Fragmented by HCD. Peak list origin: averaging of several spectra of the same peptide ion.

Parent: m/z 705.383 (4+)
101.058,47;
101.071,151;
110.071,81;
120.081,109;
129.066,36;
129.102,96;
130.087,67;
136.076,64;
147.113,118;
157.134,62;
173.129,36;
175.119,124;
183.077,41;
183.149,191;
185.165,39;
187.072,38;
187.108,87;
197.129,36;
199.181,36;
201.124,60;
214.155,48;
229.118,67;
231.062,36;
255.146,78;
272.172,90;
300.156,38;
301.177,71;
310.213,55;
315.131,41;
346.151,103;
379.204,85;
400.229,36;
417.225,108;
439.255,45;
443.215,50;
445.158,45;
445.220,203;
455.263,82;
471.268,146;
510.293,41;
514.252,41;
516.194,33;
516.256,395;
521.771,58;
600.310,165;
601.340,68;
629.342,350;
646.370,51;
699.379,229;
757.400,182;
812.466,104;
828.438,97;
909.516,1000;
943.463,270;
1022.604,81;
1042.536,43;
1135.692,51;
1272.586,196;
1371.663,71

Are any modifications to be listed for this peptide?
The answer is yes: cyclisation to pyroglutamate on Q1.

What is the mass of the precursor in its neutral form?
Applying (m/z − 1.00728) × 4 yields 2817.503 Da.

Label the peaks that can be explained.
{"101.071": "immonium Q", "110.071": "immonium H", "175.119": "y1", "187.072": "internal-AD", "201.124": "internal-VE-CO", "229.118": "internal-VE", "231.062": "internal-DD", "255.146": "y2-NH3", "272.172": "y2", "300.156": "internal-VEA", "310.213": "internal-PLV", "315.131": "internal-QAD", "346.151": "b3", "379.204": "b7^2+", "400.229": "y3", "417.225": "a4", "439.255": "internal-PLVE", "443.215": "internal-DDVL", "445.158": "internal-DVDD", "445.220": "b4", "455.263": "y8^2+", "471.268": "y4", "510.293": "internal-PLVEA", "516.256": "b5", "521.771": "b10^2+", "600.310": "y5", "601.340": "a6", "629.342": "b6", "646.370": "internal-PHVAIQ", "699.379": "y6", "757.400": "b7", "812.466": "y7", "828.438": "b8", "909.516": "y8", "943.463": "b9", "1022.604": "y9", "1042.536": "b10", "1135.692": "y10", "1272.586": "b12", "1371.663": "b13"}

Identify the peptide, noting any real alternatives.
* Q(pyro)PHVAIQADVDDVLAQLIPLVEAQPR - 0.99

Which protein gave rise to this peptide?
Acetolactate synthase isozyme 1 large subunit (ilvB, P08142), residues 318 to 343.

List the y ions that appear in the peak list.
y1, y2, y3, y4, y5, y6, y7, y8, y9 and y10.

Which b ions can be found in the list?
b3, b4, b5, b6, b7, b8, b9, b10, b12 and b13.